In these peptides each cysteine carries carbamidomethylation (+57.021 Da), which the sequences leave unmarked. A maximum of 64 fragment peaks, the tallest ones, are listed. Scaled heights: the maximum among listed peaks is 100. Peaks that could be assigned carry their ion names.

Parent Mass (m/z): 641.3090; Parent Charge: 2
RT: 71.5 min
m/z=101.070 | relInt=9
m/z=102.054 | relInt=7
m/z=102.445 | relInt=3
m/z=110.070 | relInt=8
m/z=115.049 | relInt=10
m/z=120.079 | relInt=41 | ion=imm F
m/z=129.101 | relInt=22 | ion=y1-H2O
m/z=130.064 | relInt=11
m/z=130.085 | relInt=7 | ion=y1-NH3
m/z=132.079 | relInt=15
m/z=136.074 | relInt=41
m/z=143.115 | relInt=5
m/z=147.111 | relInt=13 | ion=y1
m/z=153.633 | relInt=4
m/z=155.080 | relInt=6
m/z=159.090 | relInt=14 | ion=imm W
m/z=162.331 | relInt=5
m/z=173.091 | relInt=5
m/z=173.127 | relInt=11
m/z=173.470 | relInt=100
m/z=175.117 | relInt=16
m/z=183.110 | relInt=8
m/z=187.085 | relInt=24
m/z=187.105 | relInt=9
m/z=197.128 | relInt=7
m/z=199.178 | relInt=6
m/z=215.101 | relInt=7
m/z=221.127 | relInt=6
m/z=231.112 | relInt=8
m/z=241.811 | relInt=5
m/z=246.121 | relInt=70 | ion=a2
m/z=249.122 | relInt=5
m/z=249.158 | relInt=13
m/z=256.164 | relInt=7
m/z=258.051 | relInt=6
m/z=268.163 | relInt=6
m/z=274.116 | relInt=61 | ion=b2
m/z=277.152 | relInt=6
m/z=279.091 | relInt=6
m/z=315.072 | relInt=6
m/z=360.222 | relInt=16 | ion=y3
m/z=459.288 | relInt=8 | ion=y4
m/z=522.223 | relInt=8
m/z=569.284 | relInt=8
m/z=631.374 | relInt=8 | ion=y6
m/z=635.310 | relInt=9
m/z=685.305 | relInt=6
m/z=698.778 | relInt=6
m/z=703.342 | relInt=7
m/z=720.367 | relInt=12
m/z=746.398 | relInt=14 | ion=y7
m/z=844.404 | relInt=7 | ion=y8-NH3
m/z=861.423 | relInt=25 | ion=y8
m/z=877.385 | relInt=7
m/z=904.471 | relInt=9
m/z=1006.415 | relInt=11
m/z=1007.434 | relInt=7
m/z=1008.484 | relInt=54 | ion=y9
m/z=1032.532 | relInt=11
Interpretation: SWFDDATVNVK [99%]
Theoretical neutral mass: 1280.6037 Da | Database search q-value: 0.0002

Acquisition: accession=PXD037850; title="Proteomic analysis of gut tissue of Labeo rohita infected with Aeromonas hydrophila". Species of origin: Labeo rohita. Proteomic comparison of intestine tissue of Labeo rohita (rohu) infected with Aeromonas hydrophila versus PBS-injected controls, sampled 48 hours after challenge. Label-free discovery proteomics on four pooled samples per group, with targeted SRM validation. Protease used: trypsin. Spectra were acquired by HCD fragmentation; the instrument was Orbitrap Fusion.